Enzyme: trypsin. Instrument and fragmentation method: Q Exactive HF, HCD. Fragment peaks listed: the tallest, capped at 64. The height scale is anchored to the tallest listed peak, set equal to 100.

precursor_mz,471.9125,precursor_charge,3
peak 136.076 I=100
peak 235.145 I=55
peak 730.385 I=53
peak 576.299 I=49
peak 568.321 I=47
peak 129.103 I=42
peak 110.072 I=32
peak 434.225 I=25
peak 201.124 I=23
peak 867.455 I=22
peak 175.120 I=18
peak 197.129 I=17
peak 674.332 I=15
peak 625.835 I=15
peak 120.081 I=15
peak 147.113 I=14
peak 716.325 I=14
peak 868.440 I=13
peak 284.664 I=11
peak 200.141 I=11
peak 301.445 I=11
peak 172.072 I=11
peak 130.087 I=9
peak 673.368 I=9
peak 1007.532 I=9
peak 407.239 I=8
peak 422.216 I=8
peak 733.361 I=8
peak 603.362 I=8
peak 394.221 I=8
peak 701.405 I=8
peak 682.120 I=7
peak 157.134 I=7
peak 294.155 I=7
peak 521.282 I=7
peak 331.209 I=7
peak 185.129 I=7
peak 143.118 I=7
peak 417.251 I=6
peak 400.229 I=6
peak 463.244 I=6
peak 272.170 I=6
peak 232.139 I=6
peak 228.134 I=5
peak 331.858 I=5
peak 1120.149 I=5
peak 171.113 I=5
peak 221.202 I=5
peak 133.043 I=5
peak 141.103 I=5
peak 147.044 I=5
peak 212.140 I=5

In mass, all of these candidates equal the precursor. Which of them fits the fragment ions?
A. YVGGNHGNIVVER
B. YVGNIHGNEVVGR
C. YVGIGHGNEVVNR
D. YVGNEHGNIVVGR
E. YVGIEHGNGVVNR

Answer: B, YVGNIHGNEVVGR. How many b and y ions does each candidate match? 3 for A, 9 for B, 4 for C, 5 for D and 3 for E.

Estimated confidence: high, 99%
Ion assignments: 136.076: Imm-Y, 235.145: a2, 730.385: y7, 576.299: y11^2, 110.072: Imm-H, 434.225: y8^2, 867.455: y8, 175.120: y1, 625.835: y12^2, 200.141: internal-NI-CO, 172.072: internal-GN, 673.368: y6, 422.216: internal-GNIH, 331.209: y3, 232.139: y2, 228.134: internal-NI